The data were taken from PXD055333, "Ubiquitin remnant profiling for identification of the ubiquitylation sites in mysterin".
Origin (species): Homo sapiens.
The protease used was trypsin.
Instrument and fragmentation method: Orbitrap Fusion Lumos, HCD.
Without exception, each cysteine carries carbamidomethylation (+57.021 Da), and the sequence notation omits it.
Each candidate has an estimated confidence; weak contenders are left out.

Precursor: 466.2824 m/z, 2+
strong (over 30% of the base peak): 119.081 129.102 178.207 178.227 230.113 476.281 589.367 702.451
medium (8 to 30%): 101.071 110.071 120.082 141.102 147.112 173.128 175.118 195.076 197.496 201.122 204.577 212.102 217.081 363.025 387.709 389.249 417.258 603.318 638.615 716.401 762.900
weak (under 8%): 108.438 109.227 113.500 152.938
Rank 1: TQIISK[+114.0429]K [firm, 99%]
Molecular formula: C40H74N12O13
Theoretical neutral mass: 930.5498 Da
Precursor error: +0.4 ppm
Intensity explained: 52%
Backbone bonds with an ion: 5 of 6
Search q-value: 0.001
Protein match: 26S proteasome non-ATPase regulatory subunit 12 (PSMD12, O00232)
Organism: Homo sapiens
Residues whose order the peaks leave open: T1-Q2
What each peak is: 230.113 is b2, 589.367 is y4, 702.451 is y5, 476.281 is y3, 129.102 is y1-H2O, 173.128 is int(IS-CO), 389.249 is y2, 201.122 is int(IS), 147.112 is y1, 212.102 is b2-H2O, 101.071 is imm. Q